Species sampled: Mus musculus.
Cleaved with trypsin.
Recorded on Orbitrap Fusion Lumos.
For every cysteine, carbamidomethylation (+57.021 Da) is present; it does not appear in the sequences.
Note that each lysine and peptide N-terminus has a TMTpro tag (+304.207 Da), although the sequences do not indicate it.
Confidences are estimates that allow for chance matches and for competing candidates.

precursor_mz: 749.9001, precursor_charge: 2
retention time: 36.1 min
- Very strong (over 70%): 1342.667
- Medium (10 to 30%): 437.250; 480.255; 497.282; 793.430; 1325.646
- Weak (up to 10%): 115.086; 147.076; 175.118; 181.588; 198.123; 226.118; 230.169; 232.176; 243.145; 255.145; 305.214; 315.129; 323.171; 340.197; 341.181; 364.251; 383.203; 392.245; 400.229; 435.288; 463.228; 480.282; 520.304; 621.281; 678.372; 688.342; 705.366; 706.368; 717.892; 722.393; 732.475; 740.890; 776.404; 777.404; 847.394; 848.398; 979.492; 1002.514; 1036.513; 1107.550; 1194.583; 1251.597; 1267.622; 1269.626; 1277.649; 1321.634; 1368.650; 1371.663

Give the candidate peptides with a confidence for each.
SAGGEAPQPPGAR (0.99)

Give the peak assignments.
175.118 → y(1)
226.118 → int. PGA
305.214 → whole tag
315.129 → int. AGGE
323.171 → int. PQP
364.251 → a(1)
383.203 → y(4)-NH3
392.245 → b(1)
400.229 → y(4)
435.288 → a(2)
480.255 → y(5)-NH3
497.282 → y(5)
520.304 → b(3)
678.372 → a(5)
705.366 → y(7)-NH3
706.368 → b(5)
722.393 → y(7)
740.890 → parent-H2O++
776.404 → y(8)-NH3
777.404 → b(6)
793.430 → y(8)
979.492 → y(10)
1002.514 → b(8)
1036.513 → y(11)
1107.550 → y(12)

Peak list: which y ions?
y1, y4, y5, y7, y8, y10, y11 and y12.

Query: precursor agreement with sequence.
Against the calculated m/z of 749.9003, the error is -0.3 ppm.